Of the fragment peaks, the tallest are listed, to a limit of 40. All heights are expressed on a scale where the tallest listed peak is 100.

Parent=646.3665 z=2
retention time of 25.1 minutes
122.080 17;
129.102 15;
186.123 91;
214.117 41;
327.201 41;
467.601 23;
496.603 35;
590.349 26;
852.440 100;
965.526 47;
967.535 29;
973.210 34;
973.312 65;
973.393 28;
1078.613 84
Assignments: 590.35 (y5), 852.44 (y7), 965.53 (y8), 1078.61 (y9), 214.12 (b2), 327.20 (b3), 129.10 (y1-H2O), 186.12 (a2)
Assignment: NVLIFDDKTVK
Probability: 0.90
Modifications: none | Elemental formula: C59H98N14O18 | Calculated monoisotopic mass: 1290.7184 Da | Matched intensity: 66% | Bond coverage: 4 of 10 | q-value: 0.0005 | Stretches of unproven order: N1-V2, F5-D6, D7-K11

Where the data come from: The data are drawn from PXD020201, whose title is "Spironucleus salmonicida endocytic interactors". Sample species: Spironucleus salmonicida. The digesting enzyme was trypsin. The experiment used Orbitrap Fusion Lumos as its mass spectrometer.